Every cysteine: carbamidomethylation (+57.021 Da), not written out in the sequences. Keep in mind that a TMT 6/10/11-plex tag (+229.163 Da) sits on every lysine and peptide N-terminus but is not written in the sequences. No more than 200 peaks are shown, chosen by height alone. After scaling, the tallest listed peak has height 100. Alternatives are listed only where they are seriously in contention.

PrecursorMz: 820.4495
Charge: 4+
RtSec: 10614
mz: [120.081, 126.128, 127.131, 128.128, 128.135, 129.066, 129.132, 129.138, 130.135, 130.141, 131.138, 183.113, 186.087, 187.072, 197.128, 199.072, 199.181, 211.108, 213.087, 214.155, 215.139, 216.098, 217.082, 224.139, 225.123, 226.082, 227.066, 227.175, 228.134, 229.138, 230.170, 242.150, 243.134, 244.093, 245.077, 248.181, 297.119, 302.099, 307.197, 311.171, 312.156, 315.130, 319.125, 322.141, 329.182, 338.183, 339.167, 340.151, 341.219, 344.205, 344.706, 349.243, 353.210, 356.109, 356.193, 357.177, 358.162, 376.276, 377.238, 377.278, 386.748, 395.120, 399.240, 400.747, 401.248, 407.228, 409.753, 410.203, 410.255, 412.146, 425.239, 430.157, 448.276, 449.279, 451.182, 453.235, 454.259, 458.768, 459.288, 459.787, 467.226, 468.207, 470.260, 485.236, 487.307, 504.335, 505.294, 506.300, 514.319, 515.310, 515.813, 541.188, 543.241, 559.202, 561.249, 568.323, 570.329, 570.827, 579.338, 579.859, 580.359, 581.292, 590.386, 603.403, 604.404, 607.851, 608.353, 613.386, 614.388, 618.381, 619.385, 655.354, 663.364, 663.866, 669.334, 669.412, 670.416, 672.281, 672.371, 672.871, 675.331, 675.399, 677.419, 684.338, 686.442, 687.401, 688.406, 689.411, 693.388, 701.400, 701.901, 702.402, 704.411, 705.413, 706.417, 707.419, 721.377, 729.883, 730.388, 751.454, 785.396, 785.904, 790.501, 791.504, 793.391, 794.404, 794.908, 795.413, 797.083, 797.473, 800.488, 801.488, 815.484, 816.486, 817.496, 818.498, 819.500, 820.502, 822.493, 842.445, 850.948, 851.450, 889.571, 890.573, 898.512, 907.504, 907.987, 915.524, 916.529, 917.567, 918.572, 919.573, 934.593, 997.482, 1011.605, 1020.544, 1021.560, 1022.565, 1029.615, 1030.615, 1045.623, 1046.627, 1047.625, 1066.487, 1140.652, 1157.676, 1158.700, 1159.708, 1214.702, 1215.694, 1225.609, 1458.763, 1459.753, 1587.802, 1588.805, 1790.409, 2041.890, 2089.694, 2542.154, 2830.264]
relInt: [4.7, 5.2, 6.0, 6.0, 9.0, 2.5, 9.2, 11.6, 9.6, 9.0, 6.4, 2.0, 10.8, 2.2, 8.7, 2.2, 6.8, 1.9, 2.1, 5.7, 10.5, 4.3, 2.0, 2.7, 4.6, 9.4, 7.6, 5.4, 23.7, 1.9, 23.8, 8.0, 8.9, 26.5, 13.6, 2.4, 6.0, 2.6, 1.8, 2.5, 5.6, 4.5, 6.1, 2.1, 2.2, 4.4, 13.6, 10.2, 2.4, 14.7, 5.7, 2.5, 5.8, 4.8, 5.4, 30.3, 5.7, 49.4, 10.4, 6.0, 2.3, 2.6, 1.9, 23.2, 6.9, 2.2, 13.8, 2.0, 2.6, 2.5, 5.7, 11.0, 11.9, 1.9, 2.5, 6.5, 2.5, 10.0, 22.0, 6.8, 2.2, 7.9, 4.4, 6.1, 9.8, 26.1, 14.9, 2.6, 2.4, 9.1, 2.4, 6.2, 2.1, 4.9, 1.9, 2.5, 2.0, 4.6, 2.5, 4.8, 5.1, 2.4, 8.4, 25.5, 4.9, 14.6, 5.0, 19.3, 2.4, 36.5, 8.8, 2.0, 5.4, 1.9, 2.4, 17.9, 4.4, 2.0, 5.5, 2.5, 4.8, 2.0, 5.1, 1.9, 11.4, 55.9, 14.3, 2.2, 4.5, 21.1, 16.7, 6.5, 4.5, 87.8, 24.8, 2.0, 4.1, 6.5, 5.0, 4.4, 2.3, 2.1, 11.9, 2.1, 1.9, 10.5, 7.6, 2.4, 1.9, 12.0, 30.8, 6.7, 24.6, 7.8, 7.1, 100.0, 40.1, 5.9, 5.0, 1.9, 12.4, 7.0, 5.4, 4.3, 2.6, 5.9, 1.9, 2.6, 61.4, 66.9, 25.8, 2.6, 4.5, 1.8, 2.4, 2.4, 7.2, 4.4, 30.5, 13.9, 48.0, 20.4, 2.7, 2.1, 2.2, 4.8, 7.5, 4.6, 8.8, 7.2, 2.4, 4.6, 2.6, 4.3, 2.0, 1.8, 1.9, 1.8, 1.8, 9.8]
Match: FAGLSLVQLNELLEDEGQLTEM(ox)VQK (prob. 90%)
Modified residues: oxidation on M22
Chemical formula: C139[13C]8H242N32[15N]2O47S
Calculated monoisotopic mass: 3277.7521 Da
Precursor mass error: +5.1 ppm
Source protein: Vacuolar protein sorting-associated protein 37B (VPS37B, Q9H9H4)
Identified fragments:
m/z 120.081: immonium F
m/z 126.128: reporter
m/z 127.131: reporter
m/z 128.128: reporter
m/z 128.135: reporter
m/z 129.066: internal AG
m/z 129.132: reporter
m/z 129.138: reporter
m/z 130.135: reporter
m/z 130.141: reporter
m/z 131.138: reporter
m/z 186.087: internal GQ
m/z 187.072: internal EG
m/z 197.128: internal LT-H2O
m/z 199.181: internal LL-CO
m/z 214.155: internal QL-CO
m/z 215.139: internal LT
m/z 216.098: internal NE-CO
m/z 217.082: internal ED-CO
m/z 225.123: internal EL-H2O
m/z 226.082: internal NE-H2O
m/z 227.066: internal ED-H2O
m/z 227.175: internal LL
m/z 228.134: internal VQ
m/z 229.138: internal VQ 13C
m/z 230.170: whole tag
m/z 242.150: internal QL
m/z 243.134: internal EL
m/z 244.093: internal NE
m/z 245.077: internal ED
m/z 297.119: internal EGQ-H2O
m/z 302.099: internal DEG
m/z 315.130: internal EGQ
m/z 329.182: internal AGLS
m/z 339.167: internal LNE-H2O
m/z 340.151: internal LED-H2O
m/z 341.219: internal LVQ
m/z 349.243: a1
m/z 356.193: internal QLN
m/z 357.177: internal LNE
m/z 358.162: internal LED
m/z 376.276: y1
m/z 377.238: b1
m/z 377.278: y1 13C
m/z 430.157: internal DEGQ
m/z 448.276: b2
m/z 449.279: b2 13C
m/z 470.260: internal LNEL
m/z 485.236: internal QLNE
m/z 487.307: y2-NH3
m/z 504.335: y2
m/z 505.294: b3
m/z 506.300: b3 13C
m/z 590.386: a4
m/z 603.403: y3
m/z 604.404: y3 13C
m/z 618.381: b4
m/z 619.385: b4 13C
m/z 677.419: a5
m/z 686.442: y4-CH4SO
m/z 687.401: b5-H2O
m/z 688.406: b5-H2O 13C
m/z 689.411: b5-H2O 13C2
m/z 705.413: b5
m/z 706.417: b5 13C
m/z 707.419: b5 13C2
m/z 790.501: a6
m/z 791.504: a6 13C
m/z 800.488: b6-H2O
m/z 801.488: b6-H2O 13C
m/z 815.484: y5-CH4SO
m/z 816.486: y5-CH4SO 13C
m/z 817.496: y5-CH4SO 13C2
m/z 818.498: b6
m/z 819.500: b6 13C
m/z 820.502: b6 13C2
m/z 889.571: a7
m/z 890.573: a7 13C
m/z 916.529: y6-CH4SO
m/z 917.567: b7
m/z 918.572: b7 13C
m/z 919.573: b7 13C2
m/z 1029.615: y7-CH4SO
m/z 1030.615: y7-CH4SO 13C
m/z 1045.623: b8
m/z 1046.627: b8 13C
m/z 1047.625: b8 13C2
m/z 1157.676: y8-CH4SO
m/z 1158.700: b9
m/z 1159.708: b9 13C
m/z 1214.702: y9-CH4SO
m/z 1458.763: y11-CH4SO
m/z 1587.802: y12-CH4SO
m/z 1588.805: y12-CH4SO 13C

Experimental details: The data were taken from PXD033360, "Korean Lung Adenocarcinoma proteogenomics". This sample is of Homo sapiens origin. Proteins were proteolysed with trypsin. Data were collected with HCD fragmentation on Q Exactive.